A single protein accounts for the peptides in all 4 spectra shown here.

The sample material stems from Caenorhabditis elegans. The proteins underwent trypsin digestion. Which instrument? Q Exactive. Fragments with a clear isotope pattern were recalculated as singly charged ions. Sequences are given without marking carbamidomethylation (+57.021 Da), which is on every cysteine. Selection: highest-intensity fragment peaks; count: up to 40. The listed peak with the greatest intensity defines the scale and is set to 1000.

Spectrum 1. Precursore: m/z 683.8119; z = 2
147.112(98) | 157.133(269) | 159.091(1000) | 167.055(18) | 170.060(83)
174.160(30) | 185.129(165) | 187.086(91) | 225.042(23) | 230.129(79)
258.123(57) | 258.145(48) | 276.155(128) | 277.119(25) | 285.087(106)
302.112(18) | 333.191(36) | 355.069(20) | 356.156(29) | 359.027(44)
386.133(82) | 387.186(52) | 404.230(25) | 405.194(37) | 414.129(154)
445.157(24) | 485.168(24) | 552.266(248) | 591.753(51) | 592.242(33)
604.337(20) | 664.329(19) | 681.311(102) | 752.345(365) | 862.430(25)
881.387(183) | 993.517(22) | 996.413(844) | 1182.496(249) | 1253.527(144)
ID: IAWN(deam)EAEFEEK (99%)
Annotation:
y1 147.112
a2 157.133
immonium W 159.091
b2 185.129
internal AW-CO 230.129
internal AW 258.123
y2-H2O 258.145
y2 276.155
internal EF 277.119
internal WN(deam) 302.112
y3-H2O 387.186
y3 405.194
internal N(deam)EAE 445.157
y4 552.266
y9²⁺ 591.753
y5 681.311
y6 752.345
y7 881.387
y8 996.413
y9 1182.496
y10 1253.527

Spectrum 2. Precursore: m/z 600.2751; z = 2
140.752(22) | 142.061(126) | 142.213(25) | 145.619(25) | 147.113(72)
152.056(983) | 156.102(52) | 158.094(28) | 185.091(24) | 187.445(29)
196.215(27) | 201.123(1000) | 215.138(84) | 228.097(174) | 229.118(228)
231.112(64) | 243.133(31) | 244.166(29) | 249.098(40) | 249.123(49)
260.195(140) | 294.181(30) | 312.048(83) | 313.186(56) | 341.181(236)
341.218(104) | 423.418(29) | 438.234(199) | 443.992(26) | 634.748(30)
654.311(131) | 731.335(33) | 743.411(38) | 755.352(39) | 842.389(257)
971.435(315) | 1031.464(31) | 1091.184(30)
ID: DIESTTDGSFK (99%)
Annotation:
y1 147.113
a2 201.123
internal IE-CO 215.138
b2 229.118
internal IE 243.133
y2 294.181
y4 438.234
y6 654.311
y7 755.352
y8 842.389
y9 971.435

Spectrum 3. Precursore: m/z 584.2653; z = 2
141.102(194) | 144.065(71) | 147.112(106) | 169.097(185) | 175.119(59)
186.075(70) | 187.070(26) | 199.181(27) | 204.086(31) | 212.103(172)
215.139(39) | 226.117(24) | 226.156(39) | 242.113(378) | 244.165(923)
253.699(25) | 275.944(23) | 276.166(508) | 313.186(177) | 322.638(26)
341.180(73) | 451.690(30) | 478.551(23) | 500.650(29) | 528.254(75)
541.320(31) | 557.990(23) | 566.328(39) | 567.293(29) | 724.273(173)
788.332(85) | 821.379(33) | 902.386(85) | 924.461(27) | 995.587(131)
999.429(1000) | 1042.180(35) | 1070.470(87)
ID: PAPNMEHDTR (99%)
Annotation:
a2 141.102
b2 169.097
y1 175.119
internal PN 212.103
y2 276.166
y7²⁺ 451.690
y4 528.254
internal PNMEHD 724.273
y6 788.332
y7 902.386
y8 999.429
y9 1070.470

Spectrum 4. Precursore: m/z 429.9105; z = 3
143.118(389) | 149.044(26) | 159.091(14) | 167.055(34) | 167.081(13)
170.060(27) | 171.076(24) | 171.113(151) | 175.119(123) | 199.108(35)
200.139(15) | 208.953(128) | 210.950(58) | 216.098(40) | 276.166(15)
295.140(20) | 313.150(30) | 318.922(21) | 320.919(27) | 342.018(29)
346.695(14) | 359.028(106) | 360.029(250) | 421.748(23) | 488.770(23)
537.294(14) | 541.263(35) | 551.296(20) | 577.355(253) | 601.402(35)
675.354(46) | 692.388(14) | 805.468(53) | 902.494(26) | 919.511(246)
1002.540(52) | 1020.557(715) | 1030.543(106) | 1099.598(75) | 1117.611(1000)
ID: GLPTNIDFVRR (99%)
Annotation:
a2 143.118
b2 171.113
y1 175.119
internal PT 199.108
internal TN 216.098
internal PTN-H2O 295.140
internal PTN 313.150
y5²⁺ 346.695
internal PTNID 541.263
y4 577.355
y5-NH3 675.354
y5 692.388
y6 805.468
y7 919.511
y8-H2O 1002.540
y8 1020.557
y9-H2O 1099.598
y9 1117.611

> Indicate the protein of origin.
Methylcrotonoyl-CoA carboxylase subunit alpha, mitochondrial (mccc-1, O45430).

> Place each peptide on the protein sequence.
IAWNEAEFEEK (187-197), PAPNMEHDTR (260-269), GLPTNIDFVRR (430-440), DIESTTDGSFK (543-553).

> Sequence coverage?
Of the 671 residues in the protein, the peptides cover 43, or 6%.